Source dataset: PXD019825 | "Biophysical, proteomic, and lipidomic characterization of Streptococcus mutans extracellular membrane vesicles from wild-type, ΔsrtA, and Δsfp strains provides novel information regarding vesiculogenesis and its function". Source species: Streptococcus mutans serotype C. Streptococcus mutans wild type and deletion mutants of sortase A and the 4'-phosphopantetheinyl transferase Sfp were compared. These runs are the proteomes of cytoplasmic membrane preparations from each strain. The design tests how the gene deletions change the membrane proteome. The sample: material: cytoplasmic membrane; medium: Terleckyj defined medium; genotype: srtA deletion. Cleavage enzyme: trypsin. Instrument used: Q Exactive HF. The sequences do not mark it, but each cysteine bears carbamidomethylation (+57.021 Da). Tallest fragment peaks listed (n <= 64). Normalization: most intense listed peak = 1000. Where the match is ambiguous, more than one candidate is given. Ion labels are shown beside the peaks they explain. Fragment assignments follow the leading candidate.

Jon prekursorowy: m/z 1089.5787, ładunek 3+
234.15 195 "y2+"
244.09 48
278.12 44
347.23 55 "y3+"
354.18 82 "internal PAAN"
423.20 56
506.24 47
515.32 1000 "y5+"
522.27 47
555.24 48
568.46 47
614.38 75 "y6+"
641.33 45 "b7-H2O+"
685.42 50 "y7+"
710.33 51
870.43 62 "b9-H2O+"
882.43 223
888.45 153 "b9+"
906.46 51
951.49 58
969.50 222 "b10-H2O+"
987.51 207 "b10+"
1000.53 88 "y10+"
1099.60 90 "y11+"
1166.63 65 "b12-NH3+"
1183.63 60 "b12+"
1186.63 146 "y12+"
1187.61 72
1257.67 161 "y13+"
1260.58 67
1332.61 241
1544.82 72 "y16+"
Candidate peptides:
* QGSISSVQTVPVPAANSVSTVASVDAEAVPAISK [90%]
Modified residues: none; Molecular formula: C140H236N38O51; Share of listed intensity explained: 72%; Bonds covered: 13 of 33; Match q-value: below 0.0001; Protein match: Biotin carboxyl carrier protein of acetyl-CoA carboxylase (bccP, Q8DSN7); Protein's organism: Streptococcus mutans; Residues whose order the peaks leave open: Q1-T9, P11-V12, P13-V18, S19-V21, D25-E27, P30-A31, S33-K34